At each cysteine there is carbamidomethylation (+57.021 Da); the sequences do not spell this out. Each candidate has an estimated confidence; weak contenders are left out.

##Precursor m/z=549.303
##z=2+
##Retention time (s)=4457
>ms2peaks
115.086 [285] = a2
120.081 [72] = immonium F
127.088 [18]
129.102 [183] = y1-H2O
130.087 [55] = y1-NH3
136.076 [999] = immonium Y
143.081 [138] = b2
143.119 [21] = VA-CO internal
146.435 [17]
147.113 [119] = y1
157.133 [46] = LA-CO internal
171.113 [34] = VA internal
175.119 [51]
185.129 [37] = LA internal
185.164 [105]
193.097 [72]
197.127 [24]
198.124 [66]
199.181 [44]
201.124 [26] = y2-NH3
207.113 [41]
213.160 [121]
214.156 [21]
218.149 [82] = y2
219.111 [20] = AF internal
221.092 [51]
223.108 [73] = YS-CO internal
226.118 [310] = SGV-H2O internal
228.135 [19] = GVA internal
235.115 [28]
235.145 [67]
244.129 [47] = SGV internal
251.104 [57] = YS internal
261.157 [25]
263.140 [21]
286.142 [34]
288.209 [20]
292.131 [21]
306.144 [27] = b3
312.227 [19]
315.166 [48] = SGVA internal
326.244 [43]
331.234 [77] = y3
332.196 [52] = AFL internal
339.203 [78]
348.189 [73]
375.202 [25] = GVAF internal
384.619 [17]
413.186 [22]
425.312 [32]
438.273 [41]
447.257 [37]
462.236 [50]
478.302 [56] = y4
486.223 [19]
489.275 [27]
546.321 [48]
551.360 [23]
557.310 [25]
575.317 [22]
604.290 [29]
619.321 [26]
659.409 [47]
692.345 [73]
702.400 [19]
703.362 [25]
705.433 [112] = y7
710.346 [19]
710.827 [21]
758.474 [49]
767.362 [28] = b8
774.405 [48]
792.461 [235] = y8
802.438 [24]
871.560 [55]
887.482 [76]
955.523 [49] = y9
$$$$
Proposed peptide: AAYSGVAFLAK
Est. probability: 99%
Next best: none
Mods: none
Monoisotopic mass: 1096.5917 Da
Backbone bonds with an ion: 7 of 10
Protein match: ABC-type transporter, periplasmic component: HAAT family (Rmet_1862, Q1LM85)
Residues: 317-327
Taxon: Cupriavidus metallidurans
Measured neutral mass: 1096.591 Da
Specificity: one end was not made by the enzyme

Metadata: The sample under study is from Cupriavidus metallidurans CH34. Conditions of this sample: medium: Tris-buffered mineral salt medium with sodium gluconate. The digesting enzyme was trypsin. Which instrument and fragmentation? Orbitrap Exploris 480 and HCD.